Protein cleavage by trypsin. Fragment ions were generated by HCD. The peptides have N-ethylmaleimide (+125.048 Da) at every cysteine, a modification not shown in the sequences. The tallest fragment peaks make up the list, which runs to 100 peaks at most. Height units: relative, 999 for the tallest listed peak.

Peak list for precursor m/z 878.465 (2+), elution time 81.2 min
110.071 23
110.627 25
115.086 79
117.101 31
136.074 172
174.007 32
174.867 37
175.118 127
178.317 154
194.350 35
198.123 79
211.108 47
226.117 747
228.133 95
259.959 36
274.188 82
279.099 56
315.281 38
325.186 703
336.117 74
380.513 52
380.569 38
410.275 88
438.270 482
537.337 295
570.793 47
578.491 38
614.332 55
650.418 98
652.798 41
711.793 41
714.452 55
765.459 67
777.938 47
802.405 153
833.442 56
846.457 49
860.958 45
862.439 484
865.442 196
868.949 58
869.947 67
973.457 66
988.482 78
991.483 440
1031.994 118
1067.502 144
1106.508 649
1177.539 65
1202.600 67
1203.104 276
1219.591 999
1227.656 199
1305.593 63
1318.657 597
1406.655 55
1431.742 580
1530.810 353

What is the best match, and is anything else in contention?
PQVLVLDEPTNFLDR
P(correct): 0.99
Alternatives: nothing close

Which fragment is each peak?
175.118 y1+, 198.123 a2+, 226.117 b2+, 228.133 int. QV, 325.186 b3+, 410.275 a4+, 438.270 b4+, 537.337 b5+, 650.418 b6+, 862.439 y7+, 869.947 precursor-NH3++, 991.483 y8+, 1106.508 y9+, 1219.591 y10+, 1318.657 y11+, 1431.742 y12+, 1530.810 y13+

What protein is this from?
RHTO0S05e09714g1_1 (RHTO0S_05e09714g, A0A061ATQ5, Rhodotorula toruloides), residues 923 to 937; number of other genes with the same peptide: 2.